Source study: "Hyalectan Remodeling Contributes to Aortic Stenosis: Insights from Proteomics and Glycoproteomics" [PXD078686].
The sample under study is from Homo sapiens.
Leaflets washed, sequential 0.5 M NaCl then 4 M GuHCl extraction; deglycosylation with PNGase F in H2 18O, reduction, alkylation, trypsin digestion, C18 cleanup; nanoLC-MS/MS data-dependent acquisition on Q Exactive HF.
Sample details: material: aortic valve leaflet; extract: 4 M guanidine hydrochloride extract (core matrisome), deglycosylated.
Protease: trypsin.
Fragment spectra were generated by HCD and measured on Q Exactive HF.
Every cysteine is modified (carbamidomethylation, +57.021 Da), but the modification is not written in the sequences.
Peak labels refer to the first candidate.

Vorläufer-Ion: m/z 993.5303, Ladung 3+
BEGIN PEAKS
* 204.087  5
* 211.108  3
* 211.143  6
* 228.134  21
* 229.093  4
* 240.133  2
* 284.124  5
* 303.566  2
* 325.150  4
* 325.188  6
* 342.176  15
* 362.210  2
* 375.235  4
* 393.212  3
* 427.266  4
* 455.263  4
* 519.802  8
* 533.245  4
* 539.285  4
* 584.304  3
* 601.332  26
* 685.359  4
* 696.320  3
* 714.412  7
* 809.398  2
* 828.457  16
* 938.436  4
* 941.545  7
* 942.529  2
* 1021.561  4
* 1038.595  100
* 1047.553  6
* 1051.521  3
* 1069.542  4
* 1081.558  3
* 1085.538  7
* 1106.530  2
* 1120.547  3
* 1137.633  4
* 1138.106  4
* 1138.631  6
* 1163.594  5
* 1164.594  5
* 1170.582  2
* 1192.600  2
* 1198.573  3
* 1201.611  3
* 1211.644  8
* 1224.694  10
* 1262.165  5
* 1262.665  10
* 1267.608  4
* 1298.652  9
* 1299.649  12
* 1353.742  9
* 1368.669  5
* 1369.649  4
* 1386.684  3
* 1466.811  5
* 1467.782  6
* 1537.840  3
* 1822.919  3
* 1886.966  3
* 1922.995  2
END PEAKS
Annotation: y3 at 375.235, y5 at 601.332, y6 at 714.412, y7 at 828.457, y8 at 941.545, y9 at 1038.595, y9^2 at 519.802, y11 at 1224.694, y12 at 1353.742, y13 at 1466.811, y14 at 1537.840, y17 at 1886.966, y22^2 at 1262.665, b2 at 228.134, b3 at 342.176, b4 at 455.263, y5-NH3 at 584.304, y9-NH3 at 1021.561, b2-NH3 at 211.108, b3-NH3 at 325.150, b5-NH3 at 539.285, b6-H2O at 685.359, b17-H2O at 1922.995, a4 at 427.266, int. PL at 211.143, int. NN at 229.093, int. PLN at 325.188, int. LTF at 362.210
Proposed peptide: LNNLTFLYLDHN[Ammonia-loss]ALESVPLNLPESLR
Confidence in the match: 70%